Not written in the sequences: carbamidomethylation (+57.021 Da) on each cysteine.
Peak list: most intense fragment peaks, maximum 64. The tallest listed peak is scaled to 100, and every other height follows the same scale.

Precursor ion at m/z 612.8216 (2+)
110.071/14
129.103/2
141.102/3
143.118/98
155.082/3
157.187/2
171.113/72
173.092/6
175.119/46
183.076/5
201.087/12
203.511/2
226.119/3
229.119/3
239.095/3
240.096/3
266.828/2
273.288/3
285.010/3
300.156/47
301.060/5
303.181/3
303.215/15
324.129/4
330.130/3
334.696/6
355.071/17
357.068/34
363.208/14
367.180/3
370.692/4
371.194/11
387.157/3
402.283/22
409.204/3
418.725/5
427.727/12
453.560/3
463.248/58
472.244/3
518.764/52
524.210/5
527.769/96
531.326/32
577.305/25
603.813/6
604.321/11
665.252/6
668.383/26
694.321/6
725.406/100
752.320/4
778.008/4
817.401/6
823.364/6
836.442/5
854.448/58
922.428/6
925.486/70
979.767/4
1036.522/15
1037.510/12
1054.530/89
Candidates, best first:
1. AVEAEGHEVKR - 0.99
Mods: none
Elemental formula: C51H85N17O18
Monoisotopic mass: 1223.6258 Da
Cleavages seen: 10 of 10
Source protein: Serine/threonine-protein phosphatase 4 regulatory subunit 2 (PPP4R2, Q9NY27)
Location: 237-247
Taxon: Homo sapiens
Measured neutral mass: 1223.629 Da
Residues the ladder does not order: none
Assignments:
y6	725.41
a2	143.12
y9^2	527.77
y9	1054.53
b2	171.11
y8	925.49
y8^2	463.25
y7	854.45
y9-H2O^2	518.76
b3	300.16
y1	175.12
y4	531.33
y5	668.38
y10^2	577.31
y3	402.28
y2	303.22
y9-H2O	1036.52
Imm-H	110.07
y6^2	363.21
y9-NH3	1037.51
EA internal	201.09
y7^2	427.73
b4	371.19
b9	922.43
b8	823.36
EA-CO internal	173.09
y5^2	334.70
b7	694.32
precursor-H2O^2	603.81
EA-H2O internal	183.08
y7-H2O	836.44
y7-H2O^2	418.73
EGH internal	324.13
VE internal	229.12
EAE internal	330.13

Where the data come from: Sampled organism(s): Homo sapiens. Precursor fragmentation: HCD.